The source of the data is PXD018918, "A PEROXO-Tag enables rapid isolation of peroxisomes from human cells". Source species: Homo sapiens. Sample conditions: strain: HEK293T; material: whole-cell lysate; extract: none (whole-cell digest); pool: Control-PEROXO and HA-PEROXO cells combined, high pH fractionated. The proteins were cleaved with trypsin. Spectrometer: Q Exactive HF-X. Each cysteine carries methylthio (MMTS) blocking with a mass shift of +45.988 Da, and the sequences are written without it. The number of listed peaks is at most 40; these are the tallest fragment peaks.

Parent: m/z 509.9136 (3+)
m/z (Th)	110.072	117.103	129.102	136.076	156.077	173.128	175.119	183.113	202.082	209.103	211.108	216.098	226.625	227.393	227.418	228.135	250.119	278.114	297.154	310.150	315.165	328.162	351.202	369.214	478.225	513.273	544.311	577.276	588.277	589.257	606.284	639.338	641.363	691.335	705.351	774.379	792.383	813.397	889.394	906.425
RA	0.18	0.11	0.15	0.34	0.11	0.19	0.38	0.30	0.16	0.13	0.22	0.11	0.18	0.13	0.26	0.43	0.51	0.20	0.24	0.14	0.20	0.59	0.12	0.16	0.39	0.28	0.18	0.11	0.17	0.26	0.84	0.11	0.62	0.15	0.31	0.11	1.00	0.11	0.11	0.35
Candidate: SNSQALNSSAQQHR - probable
Molecular formula: C59H98N24O24
Error: +0.3 ppm
Bonds covered: 4 of 13
Protein: Ankyrin repeat and BTB/POZ domain-containing protein 2 (ABTB2, Q8N961)
Precursor neutral mass: 1526.719 Da
Peak annotations: 175.119: y_1 | 110.072: Imm-H | 202.082: b_2 | 889.394: b_9 | 813.397: y_7 | 639.338: y_5